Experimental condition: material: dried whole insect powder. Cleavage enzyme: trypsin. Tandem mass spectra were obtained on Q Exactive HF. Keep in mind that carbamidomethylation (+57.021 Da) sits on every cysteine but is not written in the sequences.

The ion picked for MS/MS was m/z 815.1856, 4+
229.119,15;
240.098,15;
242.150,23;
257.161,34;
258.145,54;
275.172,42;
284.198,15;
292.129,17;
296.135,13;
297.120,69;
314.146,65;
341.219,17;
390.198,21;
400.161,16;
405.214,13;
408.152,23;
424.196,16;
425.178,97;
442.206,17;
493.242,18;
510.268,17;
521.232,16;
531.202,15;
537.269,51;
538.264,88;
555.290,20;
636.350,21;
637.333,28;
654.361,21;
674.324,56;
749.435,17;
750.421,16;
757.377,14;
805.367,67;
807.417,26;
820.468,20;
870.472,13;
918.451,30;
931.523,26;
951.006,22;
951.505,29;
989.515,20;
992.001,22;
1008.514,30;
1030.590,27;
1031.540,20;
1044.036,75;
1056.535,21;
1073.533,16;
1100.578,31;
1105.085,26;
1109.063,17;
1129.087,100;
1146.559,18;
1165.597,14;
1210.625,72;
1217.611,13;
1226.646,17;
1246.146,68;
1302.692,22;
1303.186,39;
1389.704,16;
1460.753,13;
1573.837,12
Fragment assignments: {"y2": 275.172, "y3": 390.198, "y4": 537.269, "y5": 674.324, "y6": 805.367, "y7": 918.451, "y8": 1031.540, "y9": 1146.559, "y10": 1217.611, "y16²⁺": 951.006, "y17²⁺": 1008.514, "y18²⁺": 1044.036, "y19²⁺": 1100.578, "y20²⁺": 1129.087, "y21²⁺": 1210.625, "y21³⁺": 807.417, "y22²⁺": 1246.146, "y23²⁺": 1302.692, "b3": 314.146, "b4": 442.206, "b5": 555.290, "b6": 654.361, "y2-H2O": 257.161, "y2-NH3": 258.145, "b3-H2O": 296.135, "b3-NH3": 297.120, "b4-H2O": 424.196, "b4-NH3": 425.178, "b5-NH3": 538.264, "b6-H2O": 636.350, "b6-NH3": 637.333, "b7-H2O": 749.435, "b7-NH3": 750.421, "b8-H2O": 820.468, "b21-H2O²⁺": 1105.085, "internal-VE": 229.119, "internal-QL": 242.150, "internal-VLA": 284.198, "internal-AYG": 292.129, "internal-QLV": 341.219, "internal-HFD": 400.161, "internal-LAYG": 405.214, "internal-MHFD": 531.202, "y16²⁺ M+1": 951.505, "y23²⁺ M+1": 1303.186}
Hits:
1. QGQQLVLAYGLADSVRVEIADLIMHFDQK (prob. 0.99)
Theoretical neutral mass: 3256.6914 Da; Precursor mass error: +6.7 ppm; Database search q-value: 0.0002; Order not shown by the fragments: Q1-Q3, S14-I19, Q28-K29